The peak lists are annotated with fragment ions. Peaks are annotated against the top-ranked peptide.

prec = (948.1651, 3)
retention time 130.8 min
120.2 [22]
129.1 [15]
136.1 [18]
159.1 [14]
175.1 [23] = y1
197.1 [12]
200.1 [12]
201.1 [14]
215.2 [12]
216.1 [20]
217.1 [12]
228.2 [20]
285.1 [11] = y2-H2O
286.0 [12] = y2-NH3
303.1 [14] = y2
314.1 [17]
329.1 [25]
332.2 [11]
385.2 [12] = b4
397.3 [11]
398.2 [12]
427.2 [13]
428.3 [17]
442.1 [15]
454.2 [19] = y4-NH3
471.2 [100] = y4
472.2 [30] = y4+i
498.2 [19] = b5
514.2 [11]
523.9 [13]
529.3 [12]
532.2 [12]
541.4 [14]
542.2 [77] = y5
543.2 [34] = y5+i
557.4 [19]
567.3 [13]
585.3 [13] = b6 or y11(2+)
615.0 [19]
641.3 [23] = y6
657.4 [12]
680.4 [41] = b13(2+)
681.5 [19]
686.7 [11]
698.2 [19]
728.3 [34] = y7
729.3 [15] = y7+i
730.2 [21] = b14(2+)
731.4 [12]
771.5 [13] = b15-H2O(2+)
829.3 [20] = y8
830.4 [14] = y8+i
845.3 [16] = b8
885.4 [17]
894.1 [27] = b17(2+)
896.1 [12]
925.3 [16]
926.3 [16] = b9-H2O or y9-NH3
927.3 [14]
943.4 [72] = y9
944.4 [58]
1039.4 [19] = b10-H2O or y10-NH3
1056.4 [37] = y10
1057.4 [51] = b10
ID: APTDLSLM[Oxidation]VLGNMVTNLINTSVAPAQR
Estimated confidence: 98%
Next best: none in contention
Chemical formula: C121H208N34O40S2
Precursor error: +0.2 ppm
Matched intensity: 57%
Bonds covered: 15 of 26
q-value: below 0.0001
Measured neutral mass: 2841.473 Da
Residues the ladder does not order: A1-D4, S6-M8, V9-L10, G11-M13, T15-L17, P24-A25

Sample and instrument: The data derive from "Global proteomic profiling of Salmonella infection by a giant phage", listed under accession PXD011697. Sample organism: Salmonella phage SPN3US. Conditions of this sample: material: cells; medium: M9CA medium with glucose. Cleaved with trypsin. Run on Orbitrap Fusion Lumos. Fragments were measured at unit resolution, so match them within 0.5 m/z.